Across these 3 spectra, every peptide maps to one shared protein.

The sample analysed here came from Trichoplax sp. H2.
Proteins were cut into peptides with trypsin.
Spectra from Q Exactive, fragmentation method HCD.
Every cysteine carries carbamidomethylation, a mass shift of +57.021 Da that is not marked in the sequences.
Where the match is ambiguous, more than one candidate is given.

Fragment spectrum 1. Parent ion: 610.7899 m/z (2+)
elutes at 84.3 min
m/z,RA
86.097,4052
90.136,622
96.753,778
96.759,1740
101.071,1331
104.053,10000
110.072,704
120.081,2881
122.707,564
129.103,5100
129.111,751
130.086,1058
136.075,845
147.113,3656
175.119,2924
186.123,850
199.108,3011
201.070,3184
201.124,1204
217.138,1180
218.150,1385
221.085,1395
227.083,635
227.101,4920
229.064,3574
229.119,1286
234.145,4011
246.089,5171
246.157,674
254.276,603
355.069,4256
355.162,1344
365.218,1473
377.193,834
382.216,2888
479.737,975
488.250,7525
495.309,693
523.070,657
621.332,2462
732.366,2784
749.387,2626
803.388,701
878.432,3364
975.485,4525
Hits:
1. MNPEQGAQFAK [99%]
Fragment matches: 101.071: Q immonium; 104.053: M immonium; 120.081: F immonium; 129.103: y1-H2O; 130.086: y1-NH3; 147.113: y1; 199.108: internal PE-CO; 201.124: y2-NH3; 218.150: y2; 227.101: internal PE; 229.064: b2-NH3; 246.089: b2; 355.162: internal PEQ; 365.218: y3; 479.737: y9-NH3²⁺; 488.250: y9²⁺; 621.332: y6; 732.366: y7-NH3; 749.387: y7; 878.432: y8; 975.485: y9

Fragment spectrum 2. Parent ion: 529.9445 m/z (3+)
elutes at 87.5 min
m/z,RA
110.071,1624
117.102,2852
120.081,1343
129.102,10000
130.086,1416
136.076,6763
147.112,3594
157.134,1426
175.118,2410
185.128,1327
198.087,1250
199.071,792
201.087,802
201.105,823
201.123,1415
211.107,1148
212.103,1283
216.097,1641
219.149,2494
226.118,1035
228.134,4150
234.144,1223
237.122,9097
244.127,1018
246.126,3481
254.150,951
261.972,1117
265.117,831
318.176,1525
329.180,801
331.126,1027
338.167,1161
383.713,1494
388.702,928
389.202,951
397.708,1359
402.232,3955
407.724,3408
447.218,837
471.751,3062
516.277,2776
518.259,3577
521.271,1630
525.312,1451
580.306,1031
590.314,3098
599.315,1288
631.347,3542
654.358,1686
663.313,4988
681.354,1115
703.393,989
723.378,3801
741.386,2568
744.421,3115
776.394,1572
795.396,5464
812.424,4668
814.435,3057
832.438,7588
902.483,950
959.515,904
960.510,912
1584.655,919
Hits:
1. RPISAESAIM[Oxidation]NPASK [99%]
Fragment matches: 129.102: y1-H2O; 130.086: y1-NH3; 147.112: y1; 175.118: b3-H2O²⁺; 234.144: y2; 388.702: y7²⁺; 397.708: b8-H2O²⁺; 402.232: y4; 516.277: y5; 525.312: b5; 599.315: y6-CH4SO; 654.358: b6; 663.313: y6; 723.378: b7-H2O; 741.386: b7; 776.394: y7; 795.396: b8-NH3; 812.424: b8
Apparently also in the isolation window: VGSALLAENGK [z=2] - 244.127: b3; 318.176: y3; 447.218: y4; 518.259: y5; 744.421: y7; 959.515: y10

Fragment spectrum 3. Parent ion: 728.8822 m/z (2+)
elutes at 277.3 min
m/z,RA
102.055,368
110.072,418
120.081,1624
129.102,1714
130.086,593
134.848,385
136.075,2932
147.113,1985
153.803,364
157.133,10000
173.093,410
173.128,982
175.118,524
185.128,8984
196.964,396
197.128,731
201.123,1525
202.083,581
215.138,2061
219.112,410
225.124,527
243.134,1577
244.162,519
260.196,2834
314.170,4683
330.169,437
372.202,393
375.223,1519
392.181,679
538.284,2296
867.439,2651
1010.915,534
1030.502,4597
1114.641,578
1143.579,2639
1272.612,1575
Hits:
1. ALELYTDIYDIK [99%]
Fragment matches: 102.055: E immonium; 129.102: y1-H2O; 130.086: y1-NH3; 136.075: Y immonium; 147.113: y1; 157.133: a2; 185.128: b2; 215.138: internal LE-CO; 225.124: internal LE-H2O; 243.134: internal LE; 260.196: y2; 314.170: b3; 375.223: y3; 392.181: internal DIY; 538.284: y4; 867.439: y7; 1030.502: y8; 1143.579: y9; 1272.612: y10

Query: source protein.
Clathrin heavy chain (TRIADDRAFT_51044, B3SAN9, Trichoplax adhaerens).